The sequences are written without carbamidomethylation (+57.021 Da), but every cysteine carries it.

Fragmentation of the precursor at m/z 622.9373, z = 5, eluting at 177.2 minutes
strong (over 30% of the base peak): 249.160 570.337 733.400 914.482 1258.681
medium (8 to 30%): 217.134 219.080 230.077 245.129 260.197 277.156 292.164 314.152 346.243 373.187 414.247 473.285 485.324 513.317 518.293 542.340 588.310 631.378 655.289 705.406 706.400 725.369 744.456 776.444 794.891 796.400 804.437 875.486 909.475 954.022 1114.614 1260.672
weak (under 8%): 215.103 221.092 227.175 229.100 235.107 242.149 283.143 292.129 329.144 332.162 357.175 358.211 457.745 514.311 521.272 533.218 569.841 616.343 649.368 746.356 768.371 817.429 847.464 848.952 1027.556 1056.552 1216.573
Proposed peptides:
1) RSLGVGYAAVDNPIFYKPNTAMLLGDAKK at M+1, probability 90%
Modifications: none | Molecular formula: C141H225N37O40S | Calculated mass: 3108.6430 Da | Intensity explained: 54% | Backbone bonds with an ion: 13 of 28 | Protein match: NAD(P) transhydrogenase, mitochondrial (NNT, Q13423) | Location: 1043-1071 | Measured neutral mass: 3109.650 Da (M+1 peak) | Residues the ladder does not order: R1-G4, V10-N12, P13-I14, F15-K17, P18-M22, G25-D26, A27-K29
Matched peaks: 346.243 [y(3) +AKK], 518.293 [y(5) +GD], 631.378 [y(6) +L], 744.456 [y(7) +L], 1258.681 [y(12)], 848.952 [y(15)++ +FYK], 954.022 [y(17)++ +PI], 414.247 [b(4)], 513.317 [b(5) +V], 570.337 [b(6) +G], 733.400 [b(7) +Y], 804.437 [b(8) +A], 875.486 [b(9) +A], 277.156 [b(6)-NH3++], 542.340 [a(6)], 705.406 [a(7)], 776.444 [a(8)], 215.103 [int VD], 221.092 [int GY], 227.175 [int LL], 230.077 [int DN], 235.107 [int YA], 242.149 [int AAV], 292.129 [int GYA], 292.164 [int YK], 329.144 [int VDN], 357.175 [int AAVD], 358.211 [int PIF], 649.368 [int PIFYK]

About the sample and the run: The sample comes from Homo sapiens. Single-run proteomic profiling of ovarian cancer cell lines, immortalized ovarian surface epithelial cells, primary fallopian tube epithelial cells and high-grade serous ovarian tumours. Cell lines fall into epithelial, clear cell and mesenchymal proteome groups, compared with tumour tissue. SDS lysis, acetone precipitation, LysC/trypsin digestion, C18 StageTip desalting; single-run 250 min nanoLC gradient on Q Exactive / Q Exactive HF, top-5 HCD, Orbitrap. The peptides come from proteins digested with trypsin. Fragmented by HCD.